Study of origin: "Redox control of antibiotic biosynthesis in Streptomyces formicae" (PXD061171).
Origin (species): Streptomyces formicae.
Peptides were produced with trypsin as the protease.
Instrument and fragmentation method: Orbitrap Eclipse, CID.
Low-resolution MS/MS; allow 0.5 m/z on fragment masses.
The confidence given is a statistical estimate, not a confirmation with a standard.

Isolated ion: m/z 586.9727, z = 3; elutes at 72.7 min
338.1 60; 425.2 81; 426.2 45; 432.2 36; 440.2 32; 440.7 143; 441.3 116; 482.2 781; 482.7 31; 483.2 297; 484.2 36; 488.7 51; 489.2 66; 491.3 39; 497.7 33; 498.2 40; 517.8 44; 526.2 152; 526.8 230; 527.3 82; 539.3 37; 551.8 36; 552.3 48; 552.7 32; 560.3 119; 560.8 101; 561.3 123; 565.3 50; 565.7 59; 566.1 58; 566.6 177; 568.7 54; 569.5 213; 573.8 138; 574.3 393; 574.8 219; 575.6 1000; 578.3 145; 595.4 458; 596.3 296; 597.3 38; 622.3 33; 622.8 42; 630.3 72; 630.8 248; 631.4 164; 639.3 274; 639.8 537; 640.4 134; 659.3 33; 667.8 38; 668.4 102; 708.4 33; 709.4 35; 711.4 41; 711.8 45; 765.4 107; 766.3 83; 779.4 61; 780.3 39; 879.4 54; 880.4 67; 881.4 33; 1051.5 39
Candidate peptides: {"(tmtpro)-SWSNTNGLLGSYR": "99%"}
PTMs: a TMTpro tag on the N-terminus; Calculated mass: 1757.9021 Da; Precursor error: -3.3 ppm; Cleavages seen: 9 of 12; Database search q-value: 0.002; Protein match: D-alanyl-D-alanine carboxypeptidase (KY5_4136c, A0A291QCF1); Species: Streptomyces formicae; Termini: one end was not made by the enzyme; Residues the ladder does not order: S1-W2, S3-N4, Y12-R13
Ions assigned: [(338.1, "y2"), (425.2, "y3"), (440.7, "y8(2+) or b5(2+)"), (482.2, "y4"), (497.7, "b6(2+)"), (526.2, "b7(2+)"), (560.3, "b2-H2O"), (573.8, "b8-H2O(2+)"), (578.3, "b2"), (595.4, "y5"), (639.8, "b9(2+)"), (667.8, "b10(2+)"), (708.4, "y6"), (711.4, "b11(2+)"), (765.4, "y7"), (779.4, "b4"), (780.3, "b4 13C"), (879.4, "y8"), (880.4, "b5"), (881.4, "b5 13C"), (1051.5, "b7")]